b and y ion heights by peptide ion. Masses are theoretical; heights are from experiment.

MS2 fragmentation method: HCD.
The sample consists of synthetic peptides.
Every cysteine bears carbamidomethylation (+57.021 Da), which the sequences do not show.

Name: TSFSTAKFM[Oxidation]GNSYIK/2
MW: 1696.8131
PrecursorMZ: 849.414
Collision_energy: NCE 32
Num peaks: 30
147.113 100 y1
189.087 56 b2
260.197 72 y2
336.155 24 b3
423.187 19 b4
423.260 25 y3
510.292 23 y4
524.235 5 b5
552.281 9 y9++
587.800 8 y10++
594.771 4 b11++
595.272 14 b6
624.335 8 y5
638.287 16 b12++
681.357 41 y6
681.840 25 y12++
723.367 33 b7
755.374 23 y13++
798.890 14 y14++
828.392 26 y7
870.436 24 b8
975.460 54 y8
1017.471 10 b9
1103.555 33 y9
1174.593 26 y10
1188.535 6 b11
1275.640 19 y11
1362.672 17 y12
1438.631 6 b13
1509.741 4 y13

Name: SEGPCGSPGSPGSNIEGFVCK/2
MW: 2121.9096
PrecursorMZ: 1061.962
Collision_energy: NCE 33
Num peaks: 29
147.113 6 y1
217.082 5 b2
274.103 8 b3
307.143 51 y2
371.156 2 b4
406.212 22 y3
531.187 5 b5
553.280 10 y4
588.208 6 b6
604.292 3 y11++
610.302 40 y5
675.240 17 b7
724.846 8 y14++
739.344 27 y6
829.315 3 b9
852.428 9 y7
916.346 8 b10
925.414 7 y18++
953.925 6 y19++
966.471 10 y8
1053.503 6 y9
1110.525 7 y10
1207.578 87 y11
1294.610 11 y12
1351.631 12 y13
1448.684 100 y14
1535.716 8 y15
1592.737 9 y16
1752.768 3 y17

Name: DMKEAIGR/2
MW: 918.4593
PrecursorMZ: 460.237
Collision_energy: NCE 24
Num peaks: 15
175.119 2 y1
232.140 7 y2
247.075 6 b2
337.203 67 y6++
345.224 8 y3
375.170 3 b3
402.723 100 y7++
416.262 32 y4
504.212 9 b4
545.304 74 y5
575.249 3 b5
673.399 29 y6
688.333 2 b6
745.355 1 b7
804.440 1 y7

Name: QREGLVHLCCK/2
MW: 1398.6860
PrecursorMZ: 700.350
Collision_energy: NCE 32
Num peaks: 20
147.113 9 y1
285.167 8 b2
307.143 66 y2
410.725 55 b7++
414.210 8 b3
467.174 100 y3
467.267 26 b8++
547.282 33 b9++
580.258 56 y4
584.315 20 b5
627.298 25 b10++
683.383 62 b6
717.317 48 y5
816.385 11 y6
820.442 59 b7
929.470 2 y7
933.526 46 b8
986.491 9 y8
1093.557 11 b9
1115.534 10 y9

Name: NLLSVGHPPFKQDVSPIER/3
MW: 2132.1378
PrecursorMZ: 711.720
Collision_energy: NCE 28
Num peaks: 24
175.119 6 y1
228.134 37 b2
341.218 22 b3
428.250 3 b4
514.298 5 y4
536.293 3 y9++
601.330 10 y5
658.354 4 y11++
700.399 14 y6
706.880 63 y12++
717.380 6 b13++
721.399 5 b7
766.915 2 b14++
775.410 8 y13++
803.920 22 y14++
815.426 8 y7
853.455 20 y15++
896.971 100 y16++
943.484 7 y8
953.513 82 y17++
1062.573 3 b10
1190.668 2 b11
1315.700 4 y11
1412.753 15 y12

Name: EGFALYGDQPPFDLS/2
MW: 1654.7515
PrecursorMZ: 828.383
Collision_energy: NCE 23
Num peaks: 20
106.050 1 y1
187.071 2 b2
219.134 18 y2
334.140 5 b3
405.177 10 b4
518.261 25 b5
578.282 9 y5
675.335 100 y6
681.324 35 b6
738.346 3 b7
803.393 5 y7
853.373 11 b8
975.442 13 y9
981.431 68 b9
1078.484 9 b10
1138.505 14 y10
1251.589 4 y11
1322.605 10 b12
1322.626 10 y12
1437.632 26 b13

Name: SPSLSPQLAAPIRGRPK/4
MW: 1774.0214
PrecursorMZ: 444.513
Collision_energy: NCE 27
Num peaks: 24
147.113 5 y1
185.092 4 b2
244.166 4 y2
272.124 2 b3
275.180 1 y7+++
298.859 1 y8+++
322.538 1 y9+++
360.233 1 y10+++
385.208 6 b4
412.267 10 y7++
435.270 12 y12+++
447.785 17 y8++
457.288 1 y4
464.281 1 y13+++
472.240 25 b5
483.304 89 y9++
539.846 100 y10++
569.293 3 b6
603.875 12 y11++
652.401 3 y12++
688.388 2 b14++
695.917 3 y13++
697.352 14 b7
810.436 1 b8

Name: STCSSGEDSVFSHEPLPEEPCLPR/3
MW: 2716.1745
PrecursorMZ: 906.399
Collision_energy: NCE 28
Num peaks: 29
175.119 5 y1
189.087 6 b2
272.172 11 y2
321.673 5 y5++
349.118 6 b3
436.150 6 b4
499.242 70 y8++
604.311 5 y10++
642.339 45 y5
737.361 7 y12++
755.791 6 b14++
771.382 22 y6
780.877 11 y13++
854.412 21 y14++
900.424 19 y7
903.946 9 y15++
947.462 19 y16++
997.477 100 y8
1004.975 24 y17++
1069.497 13 y18++
1098.007 58 y19++
1110.561 5 y9
1141.523 69 y20++
1185.039 8 y21++
1207.614 66 y10
1265.055 7 y22++
1272.039 8 b23++
1560.748 5 y13
1720.712 5 b16

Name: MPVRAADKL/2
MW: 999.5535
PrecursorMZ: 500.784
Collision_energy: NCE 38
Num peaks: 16
132.102 22 y1
229.101 6 b2
260.197 20 y2
328.169 8 b3
337.203 1 y6++
371.189 1 b7++
375.224 2 y3
435.264 26 y8++
484.270 15 b4
517.298 3 y5
555.307 7 b5
626.344 15 b6
673.399 8 y6
741.371 100 b7
772.468 22 y7
869.520 94 y8

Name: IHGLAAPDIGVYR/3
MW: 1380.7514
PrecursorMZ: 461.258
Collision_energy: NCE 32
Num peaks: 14
175.119 17 y1
251.150 17 b2
308.172 16 b3
338.182 13 y2
410.222 8 y7++
421.256 10 b4
437.251 14 y3
492.293 19 b5
494.272 100 y4
563.330 40 b6
607.356 30 y5
722.383 25 y6
775.410 21 b8
819.436 8 y7